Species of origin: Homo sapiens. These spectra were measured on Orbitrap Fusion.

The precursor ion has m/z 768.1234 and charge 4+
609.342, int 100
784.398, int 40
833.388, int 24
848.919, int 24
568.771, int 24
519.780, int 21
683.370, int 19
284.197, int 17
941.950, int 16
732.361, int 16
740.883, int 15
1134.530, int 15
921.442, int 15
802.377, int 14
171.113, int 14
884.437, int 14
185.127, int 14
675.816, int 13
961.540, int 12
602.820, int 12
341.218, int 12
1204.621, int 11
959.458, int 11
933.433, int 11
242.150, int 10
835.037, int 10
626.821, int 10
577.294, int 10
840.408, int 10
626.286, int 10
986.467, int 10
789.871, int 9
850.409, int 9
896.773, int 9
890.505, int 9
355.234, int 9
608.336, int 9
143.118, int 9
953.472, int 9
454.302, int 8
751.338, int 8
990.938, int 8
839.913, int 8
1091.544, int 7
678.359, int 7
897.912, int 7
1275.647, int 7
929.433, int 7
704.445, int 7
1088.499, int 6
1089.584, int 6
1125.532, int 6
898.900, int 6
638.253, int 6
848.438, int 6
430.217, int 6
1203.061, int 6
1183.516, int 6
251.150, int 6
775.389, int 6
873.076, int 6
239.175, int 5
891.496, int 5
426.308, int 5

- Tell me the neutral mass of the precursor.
  A neutral mass of 3068.464 Da follows from (m/z − 1.00728) × 4.

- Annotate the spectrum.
  185.127 -> y1 +R[Label:13C(6)15N(4)], 609.342 -> y5, 568.771 -> y9^2, 626.286 -> y10^2 +D, 675.816 -> y11^2 +V, 732.361 -> y12^2 +L, 789.871 -> y13^2 +D, 833.388 -> y14^2 +S, 897.912 -> y15^2 +E, 933.433 -> y16^2 +A, 990.938 -> y17^2 +D, 1183.516 -> y21^2, 835.037 -> y22^3 +H, 171.113 -> b2 +LG, 284.197 -> b3 +I, 355.234 -> b4 +A, 454.302 -> b5 +V, 704.445 -> b7 +IH, 890.505 -> b9 +GE, 961.540 -> b10 +A, 1204.621 -> b12 +QD, 602.820 -> b12^2, 929.433 -> b26^3, 678.359 -> y6-98, 519.780 -> y9-98^2, 577.294 -> y10-98^2, 626.821 -> y11-98^2, 683.370 -> y12-98^2, 740.883 -> y13-98^2, 784.398 -> y14-98^2, 848.919 -> y15-98^2, 884.437 -> y16-98^2, 941.950 -> y17-98^2, 1134.530 -> y21-98^2, 1203.061 -> y22-98^2, 143.118 -> a2, 426.308 -> a5, 242.150 -> internal-GIA, 251.150 -> internal-IH, 341.218 -> internal-GIAV, 891.496 -> b9 13C

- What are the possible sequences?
  LGIAVIHGEAQDAESDLVDGR[Label:13C(6)15N(4)]HS[Phospho]PPMVR[Label:13C(6)15N(4)]
Confidence in the match: 99%
Other candidates: none

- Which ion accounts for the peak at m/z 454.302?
  The signal at m/z 454.302 corresponds to b5, namely the first 5 residues (LGIAV), charge 1+.

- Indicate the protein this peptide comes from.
  Phosphoribosyl pyrophosphate synthase-associated protein 2 (PRPSAP2, O60256), residues 205 to 232.

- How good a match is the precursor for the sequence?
  Calculated m/z: 768.1236; error: -0.3 ppm.